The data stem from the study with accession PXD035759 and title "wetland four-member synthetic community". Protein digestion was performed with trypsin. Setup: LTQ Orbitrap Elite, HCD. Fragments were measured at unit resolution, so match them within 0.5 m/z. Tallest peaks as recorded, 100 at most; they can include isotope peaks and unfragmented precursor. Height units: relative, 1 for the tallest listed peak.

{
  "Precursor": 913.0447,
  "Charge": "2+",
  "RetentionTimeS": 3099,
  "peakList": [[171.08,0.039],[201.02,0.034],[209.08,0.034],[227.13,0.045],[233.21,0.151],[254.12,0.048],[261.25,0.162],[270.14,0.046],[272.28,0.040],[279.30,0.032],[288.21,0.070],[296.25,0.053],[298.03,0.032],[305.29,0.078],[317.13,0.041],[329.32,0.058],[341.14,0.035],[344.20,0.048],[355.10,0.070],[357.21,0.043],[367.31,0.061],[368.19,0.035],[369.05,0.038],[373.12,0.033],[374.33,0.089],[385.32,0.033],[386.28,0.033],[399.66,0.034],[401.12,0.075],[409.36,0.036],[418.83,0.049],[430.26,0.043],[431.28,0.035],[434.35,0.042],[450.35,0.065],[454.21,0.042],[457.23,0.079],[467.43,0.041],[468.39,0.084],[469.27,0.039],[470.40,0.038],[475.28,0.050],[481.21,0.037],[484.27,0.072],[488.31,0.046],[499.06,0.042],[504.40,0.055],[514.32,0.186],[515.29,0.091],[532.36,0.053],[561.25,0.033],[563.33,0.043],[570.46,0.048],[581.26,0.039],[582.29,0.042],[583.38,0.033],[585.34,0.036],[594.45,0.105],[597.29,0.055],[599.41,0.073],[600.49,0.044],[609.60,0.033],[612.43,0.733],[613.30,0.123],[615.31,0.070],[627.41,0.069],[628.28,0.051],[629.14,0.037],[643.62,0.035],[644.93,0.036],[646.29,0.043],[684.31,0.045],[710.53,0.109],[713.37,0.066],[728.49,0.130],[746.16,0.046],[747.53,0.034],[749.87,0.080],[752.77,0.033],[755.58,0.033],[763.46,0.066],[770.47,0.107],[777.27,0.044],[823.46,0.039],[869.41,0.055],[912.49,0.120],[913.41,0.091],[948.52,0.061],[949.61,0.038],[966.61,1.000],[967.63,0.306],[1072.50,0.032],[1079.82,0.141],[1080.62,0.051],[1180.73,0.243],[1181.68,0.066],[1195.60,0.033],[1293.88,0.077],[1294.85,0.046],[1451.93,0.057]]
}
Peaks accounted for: 305.29 (y3), 612.43 (y6), 770.47 (y8), 966.61 (y10), 1079.82 (y11), 1180.73 (y12), 1293.88 (y13), 1451.93 (y15), 261.25 (b2), 374.33 (b3), 532.36 (b5), 288.21 (y3-NH3), 594.45 (y6-H2O), 948.52 (y10-H2O), 514.32 (b5-H2O), 627.41 (b6-H2O), 728.49 (b7-H2O), 233.21 (a2), 504.40 (a5), 613.30 (y6 isotope), 967.63 (y10 isotope), 1080.62 (y11 isotope), 1181.68 (y12 isotope), 1294.85 (y13 isotope)
Likeliest peptide: FLLGTITLPVGTPPITGK (very strong)
Monoisotopic mass: 1824.0761 Da
Error: -0.7 ppm
Share of listed intensity explained: 53%
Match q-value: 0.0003
Source protein: cellulase (Ccel_0286, B8I593)
Measured neutral mass: 1824.075 Da
Order not shown by the fragments: F1-L2, G4-T5, P9-V10, G11-T12, P13-I15, T16-K18